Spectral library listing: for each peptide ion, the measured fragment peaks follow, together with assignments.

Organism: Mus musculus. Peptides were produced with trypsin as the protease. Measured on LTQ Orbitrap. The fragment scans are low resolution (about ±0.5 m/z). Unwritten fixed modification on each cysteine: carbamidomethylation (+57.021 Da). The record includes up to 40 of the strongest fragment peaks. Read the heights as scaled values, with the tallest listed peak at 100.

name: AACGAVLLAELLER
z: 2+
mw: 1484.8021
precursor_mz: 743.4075
       m/z I(rel) [%]      label
    304.14       41.6         y2
    417.35       25.7         y3
    431.02       16.4         b5
    529.95       23.9
    530.64       36.0         y4
    617.94       13.8
    642.87       14.2
    643.51       62.0         b7
    656.45       23.0
    659.26       70.4         y5
    672.34       23.6      y12++
    673.17       15.5
    682.41       15.0
    700.53       38.9
    708.48       18.2
    711.49       17.6
    712.38       15.7
    713.52       19.3     y6-NH3
    721.72       38.1
    722.34       23.0
    725.47       64.9
    726.35       46.4
    729.04       14.6
    730.52       79.4         y6
    731.42       26.3    y6 iso1
    734.19       38.7 precursor-H2O++
    756.38       53.6         b8
    787.44       17.5
    798.68       14.6
    812.63       14.3
    827.39       78.2         b9
    843.58       53.7         y7
    881.55       13.4
    956.06       16.9
    956.80       53.8         y8
    993.47       14.7
   1055.69       29.5         y9
   1069.68       41.9        b11
   1182.46      100.0
   1311.54       18.7        b13
Est. probability: 99%

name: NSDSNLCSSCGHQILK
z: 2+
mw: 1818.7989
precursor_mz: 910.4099
       m/z I(rel) [%]      label
    501.41       11.8
    517.80       16.2
    597.14       18.9
    614.32       16.5
    631.07       30.2         b6
    695.24       29.2         y6
    743.73       16.7
    752.30       79.8      y13++
    772.31       17.9
    774.08       12.8     b7-NH3
    780.70       21.9      b14++
    809.67       24.2      y14++
    828.33       18.9
    837.12       11.5 b15++ or y7-H2O
    844.20       15.2  y15-H2O++
    853.18       12.8      y15++
    855.45       28.5         y7
    856.68       25.0
    858.37       15.8
    879.54       12.0
    883.32       13.8
    884.38       12.0
    892.64       94.4
    893.31       34.1
    901.69       52.3 precursor-H2O++
    942.28       32.1         y8
    994.15       10.4
   1029.18       46.4         y9
   1030.44       15.0
   1172.56       11.8
   1189.30      100.0        y10
   1190.27       32.6   y10 iso1
   1301.27       11.8    b12-H2O
   1302.35       39.5        y11
   1303.45       13.4   y11 iso1
   1319.29       18.7        b12
   1447.35       15.8        b13
   1503.58       13.7        y13
   1543.04       10.6
   1560.45       39.8        b14
Est. probability: 99%